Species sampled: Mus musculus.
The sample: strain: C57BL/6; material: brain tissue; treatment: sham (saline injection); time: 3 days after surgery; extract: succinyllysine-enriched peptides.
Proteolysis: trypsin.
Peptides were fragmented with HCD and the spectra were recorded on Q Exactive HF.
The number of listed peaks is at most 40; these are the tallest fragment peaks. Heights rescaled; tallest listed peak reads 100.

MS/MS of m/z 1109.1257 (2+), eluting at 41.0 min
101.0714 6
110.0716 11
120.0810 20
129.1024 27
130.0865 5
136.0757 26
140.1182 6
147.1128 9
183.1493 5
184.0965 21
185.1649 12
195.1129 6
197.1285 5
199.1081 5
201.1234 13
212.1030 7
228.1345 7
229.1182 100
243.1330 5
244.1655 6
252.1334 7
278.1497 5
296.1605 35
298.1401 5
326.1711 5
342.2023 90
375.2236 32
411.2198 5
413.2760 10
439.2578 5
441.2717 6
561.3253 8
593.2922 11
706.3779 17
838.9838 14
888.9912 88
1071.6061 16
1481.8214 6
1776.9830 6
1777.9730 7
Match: VELVPPTPAEIPTAIQSVK(+100.02)K [0.85]
Formula: C101H169N23O32; Monoisotopic mass: 2216.2304 Da; Precursor mass error: +2.9 ppm; Cleavages seen: 8 of 19; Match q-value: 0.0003; Species: Mus musculus; Measured neutral mass: 2216.237 Da; Order not fixed by the main ion series: V1-E2, P5-T7, P8-I11, P12-Q16, S17-V18
Fragment matches: b2 (229.12) | b3 (342.20) | y16^2 (888.99) | int(PPT) (296.16) | y2 (375.22) | y1-H2O (129.10) | y9 (1071.61) | a2 (201.12) | int(PPTPAE) (593.29) | a4 (413.28) | y1 (147.11) | y4 (561.33) | y16 iso1 (1777.97) | Q immonium (101.07) | b4 (441.27) | y13 (1481.82) | int(PP) (195.11) | y16 (1776.98) | int(PAE) (298.14) | int(PPT-H2O) (278.15) | int(ELVP) (439.26) | int(EL) (243.13) | int(VP) (197.13) | y1-NH3 (130.09) | int(PT) (199.11)